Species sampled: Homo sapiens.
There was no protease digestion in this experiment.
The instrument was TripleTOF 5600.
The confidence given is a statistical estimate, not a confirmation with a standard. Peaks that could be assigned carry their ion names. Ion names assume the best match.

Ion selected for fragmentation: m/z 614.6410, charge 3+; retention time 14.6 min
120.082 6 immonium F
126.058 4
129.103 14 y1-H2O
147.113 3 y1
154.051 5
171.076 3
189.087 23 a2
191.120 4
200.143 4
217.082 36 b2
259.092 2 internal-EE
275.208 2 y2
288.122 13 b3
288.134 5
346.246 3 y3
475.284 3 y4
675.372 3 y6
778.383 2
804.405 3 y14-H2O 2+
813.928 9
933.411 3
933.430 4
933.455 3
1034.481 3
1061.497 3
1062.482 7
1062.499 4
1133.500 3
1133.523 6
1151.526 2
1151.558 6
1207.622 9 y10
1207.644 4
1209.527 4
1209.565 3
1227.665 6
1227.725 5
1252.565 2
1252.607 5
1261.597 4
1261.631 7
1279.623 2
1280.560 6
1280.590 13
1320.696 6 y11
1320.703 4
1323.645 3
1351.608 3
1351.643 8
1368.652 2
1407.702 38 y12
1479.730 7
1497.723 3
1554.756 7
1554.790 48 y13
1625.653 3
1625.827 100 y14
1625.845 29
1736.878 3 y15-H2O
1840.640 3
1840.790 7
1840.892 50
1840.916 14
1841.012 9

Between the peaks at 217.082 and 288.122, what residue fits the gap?
The gap equals 71.040 and corresponds to alanine (A), which has a residue mass of 71.037.

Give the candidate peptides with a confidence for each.
SEAFSINFRDAEEAKK
Certainty: firm, 99%

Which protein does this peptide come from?
Alpha-1-antiproteinase (SERPINA1, P34955, Bos taurus), residues 162 to 177.

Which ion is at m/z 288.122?
It is b3 at m/z 288.122: the first 3 residues (SEA), charge 1+.

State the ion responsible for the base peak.
The identity of the m/z 1625.827 peak is y14: the last 14 residues (AFSINFRDAEEAKK), charge 1+.

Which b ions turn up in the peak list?
b2 and b3.